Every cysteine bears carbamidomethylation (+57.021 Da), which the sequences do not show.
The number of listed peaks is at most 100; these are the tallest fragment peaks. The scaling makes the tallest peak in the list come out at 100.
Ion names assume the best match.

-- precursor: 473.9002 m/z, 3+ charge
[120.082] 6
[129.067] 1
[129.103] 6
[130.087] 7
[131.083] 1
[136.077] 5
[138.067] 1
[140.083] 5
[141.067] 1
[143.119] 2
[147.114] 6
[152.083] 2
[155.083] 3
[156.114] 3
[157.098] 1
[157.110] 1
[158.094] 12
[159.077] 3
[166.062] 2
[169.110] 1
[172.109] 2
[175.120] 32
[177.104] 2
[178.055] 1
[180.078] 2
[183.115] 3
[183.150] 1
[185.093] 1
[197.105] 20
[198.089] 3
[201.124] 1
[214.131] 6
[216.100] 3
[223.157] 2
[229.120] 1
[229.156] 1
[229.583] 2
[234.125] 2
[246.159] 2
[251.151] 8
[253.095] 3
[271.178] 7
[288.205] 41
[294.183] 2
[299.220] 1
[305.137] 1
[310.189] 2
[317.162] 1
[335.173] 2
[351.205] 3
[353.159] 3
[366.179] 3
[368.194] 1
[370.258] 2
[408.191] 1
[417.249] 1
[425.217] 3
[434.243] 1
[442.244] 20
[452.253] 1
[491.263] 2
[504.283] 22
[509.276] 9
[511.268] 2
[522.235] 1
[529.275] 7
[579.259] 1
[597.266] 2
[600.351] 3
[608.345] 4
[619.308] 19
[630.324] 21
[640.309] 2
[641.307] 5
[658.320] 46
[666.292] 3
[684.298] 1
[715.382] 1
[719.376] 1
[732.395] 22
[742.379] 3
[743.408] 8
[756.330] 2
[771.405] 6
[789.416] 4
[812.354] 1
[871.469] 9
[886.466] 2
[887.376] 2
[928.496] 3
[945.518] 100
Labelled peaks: 147.114: y1, 294.183: y2, 351.205: y3, 452.253: y4, 509.276: y5, 608.345: y6, 251.151: b2, 366.179: b3, 597.266: b6, 684.298: b7, 812.354: b8, 129.103: y1-H2O, 130.087: y1-NH3, 434.243: y4-H2O, 491.263: y5-H2O, 719.376: y7-NH3, 522.235: b5-H2O, 579.259: b6-H2O, 666.292: b7-H2O, 223.157: a2, 120.082: imm. F
Call: LHDSSGSQVGTGFK
Match confidence: good
Modified residues: none
Chemical formula: C60H94N18O22
Theoretical neutral mass: 1418.6790 Da
Taxon: Homo sapiens
Neutral mass: 1418.679 Da

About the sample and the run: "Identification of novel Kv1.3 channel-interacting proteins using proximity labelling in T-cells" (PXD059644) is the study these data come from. The biological material was derived from Homo sapiens. Recorded for this sample: strain: Jurkat clone E6-1; material: cells; medium: RPMI-1640 with 10% FBS. Cleaved with trypsin. The data come from Q Exactive. The software merged each recognised isotope cluster into one peak at charge 1.